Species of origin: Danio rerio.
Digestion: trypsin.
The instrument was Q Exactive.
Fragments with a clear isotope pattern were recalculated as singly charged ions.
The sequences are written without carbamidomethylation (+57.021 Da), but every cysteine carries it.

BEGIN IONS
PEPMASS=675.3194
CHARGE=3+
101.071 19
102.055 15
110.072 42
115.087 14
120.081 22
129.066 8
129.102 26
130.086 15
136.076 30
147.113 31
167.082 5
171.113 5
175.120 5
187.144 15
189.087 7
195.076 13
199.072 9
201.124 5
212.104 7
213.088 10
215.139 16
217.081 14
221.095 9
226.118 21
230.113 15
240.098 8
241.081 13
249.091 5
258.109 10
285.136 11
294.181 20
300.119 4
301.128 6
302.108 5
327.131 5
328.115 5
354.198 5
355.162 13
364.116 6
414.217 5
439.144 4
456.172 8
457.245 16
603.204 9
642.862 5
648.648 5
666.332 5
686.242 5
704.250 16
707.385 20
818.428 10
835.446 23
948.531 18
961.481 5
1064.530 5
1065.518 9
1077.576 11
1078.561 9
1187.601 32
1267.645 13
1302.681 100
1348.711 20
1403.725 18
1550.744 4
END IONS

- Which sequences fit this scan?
  #1 QESEM[+15.9949]TPQELQLHYFK, probability 0.99

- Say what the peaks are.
  147.113 (y1), 294.181 (y2), 457.245 (y3), 707.385 (y5), 354.198 (y5++), 835.446 (y6), 948.531 (y7), 1077.576 (y8), 1302.681 (y10), 1403.725 (y11), 258.109 (b2), 129.102 (y1-H2O), 130.086 (y1-NH3), 818.428 (y6-NH3), 240.098 (b2-H2O), 241.081 (b2-NH3), 327.131 (b3-H2O), 328.115 (b3-NH3), 456.172 (b4-H2O), 603.204 (b5-H2O), 704.250 (b6-H2O), 101.071 (a1), 230.113 (a2), 189.087 (int(ES-CO)), 199.072 (int(ES-H2O)), 217.081 (int(ES)), 221.095 (int(M[+15.9949]T-CO)), 226.118 (int(PQ)), 249.091 (int(M[+15.9949]T)), 301.128 (int(HY)), 355.162 (int(PQE)), 364.116 (int(SEM[+15.9949])), 102.055 (E immonium), 110.072 (H immonium), 120.081 (F immonium), 136.076 (Y immonium)